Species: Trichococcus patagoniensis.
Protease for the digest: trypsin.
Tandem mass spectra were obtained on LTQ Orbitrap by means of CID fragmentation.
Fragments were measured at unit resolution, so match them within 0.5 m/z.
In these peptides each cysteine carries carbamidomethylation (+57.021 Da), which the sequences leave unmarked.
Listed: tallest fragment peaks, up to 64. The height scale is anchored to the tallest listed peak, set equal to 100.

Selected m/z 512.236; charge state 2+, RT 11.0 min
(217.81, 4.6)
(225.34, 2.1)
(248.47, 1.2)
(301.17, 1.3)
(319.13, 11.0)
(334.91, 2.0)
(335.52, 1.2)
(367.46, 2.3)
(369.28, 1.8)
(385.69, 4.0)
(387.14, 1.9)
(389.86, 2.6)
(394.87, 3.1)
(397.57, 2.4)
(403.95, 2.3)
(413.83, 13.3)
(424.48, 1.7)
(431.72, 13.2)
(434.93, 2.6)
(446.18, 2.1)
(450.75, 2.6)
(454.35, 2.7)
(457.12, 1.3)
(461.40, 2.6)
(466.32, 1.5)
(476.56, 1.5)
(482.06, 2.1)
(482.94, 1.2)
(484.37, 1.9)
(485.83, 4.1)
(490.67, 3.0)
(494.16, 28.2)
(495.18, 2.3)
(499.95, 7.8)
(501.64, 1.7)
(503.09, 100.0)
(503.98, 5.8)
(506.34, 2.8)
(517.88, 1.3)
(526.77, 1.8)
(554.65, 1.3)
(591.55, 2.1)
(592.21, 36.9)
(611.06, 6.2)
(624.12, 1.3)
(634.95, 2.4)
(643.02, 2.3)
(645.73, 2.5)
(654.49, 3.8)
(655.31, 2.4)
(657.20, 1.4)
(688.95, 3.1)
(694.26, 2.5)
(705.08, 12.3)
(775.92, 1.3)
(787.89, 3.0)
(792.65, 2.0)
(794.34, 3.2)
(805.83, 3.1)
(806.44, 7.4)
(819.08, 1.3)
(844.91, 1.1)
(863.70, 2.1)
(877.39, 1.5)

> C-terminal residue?
The residue is lysine (K).

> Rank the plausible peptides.
1) CGTLPCSTK, probability 0.99

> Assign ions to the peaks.
mz,ion
503.09,precursor-H2O²⁺
592.21,y5
413.83,b4-H2O
431.72,b4 or y8²⁺
705.08,y6
319.13,b3
217.81,b2
688.95,b6
334.91,y3

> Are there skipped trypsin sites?
No, none.

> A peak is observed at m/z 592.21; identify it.
The peak at m/z 592.21 comes from y5, that is, the last 5 residues (PCSTK), charge 1+.

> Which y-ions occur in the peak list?
y3, y5 and y6.

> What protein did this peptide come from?
Cdc6-like AAA superfamily ATPase (C8U37_10230, A0A2T5IQ28), residues 335 to 343.